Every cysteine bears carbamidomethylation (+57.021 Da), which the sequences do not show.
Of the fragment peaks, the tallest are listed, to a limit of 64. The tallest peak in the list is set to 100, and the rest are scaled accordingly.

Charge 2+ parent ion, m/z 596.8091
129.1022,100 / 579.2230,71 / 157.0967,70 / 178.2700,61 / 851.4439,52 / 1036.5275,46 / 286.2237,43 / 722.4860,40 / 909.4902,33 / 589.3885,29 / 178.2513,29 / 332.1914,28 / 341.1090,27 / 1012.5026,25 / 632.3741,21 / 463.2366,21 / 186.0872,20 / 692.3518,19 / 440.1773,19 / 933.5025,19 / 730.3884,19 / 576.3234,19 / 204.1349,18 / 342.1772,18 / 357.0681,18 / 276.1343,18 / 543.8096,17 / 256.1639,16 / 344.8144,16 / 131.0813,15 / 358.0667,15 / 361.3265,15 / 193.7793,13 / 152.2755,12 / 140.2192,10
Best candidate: [Carbamyl]-IGQFQLMQGK
Confidence: 90%
Runners-up: none close
Modifications: carbamylation on the N-terminus
Molecular formula: C52H85N15O15S
Precursor mass error: -2.8 ppm
Matched intensity: 39%
Bond coverage: 6 of 9
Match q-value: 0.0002
Protein: Isovaleryl-CoA dehydrogenase, mitochondrial (Ivd, Q9JHI5)
Ion assignments: a_1 (129.1022), b_1 (157.0967), y_2 (204.1349), y_3 (332.1914), b_3 (342.1772), y_4 (463.2366), y_5 (576.3234), b_6 (730.3884), y_7 (851.4439), y_9 (1036.5275)

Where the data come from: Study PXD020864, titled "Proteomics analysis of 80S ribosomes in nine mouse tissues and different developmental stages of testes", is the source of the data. The sample derives from Mus musculus. Experimental condition: material: liver; time: adult; extract: 80S ribosome (monosome) proteins. The peptides result from digestion with trypsin. The fragmentation method was HCD, and the measurements were made on Orbitrap Fusion Lumos.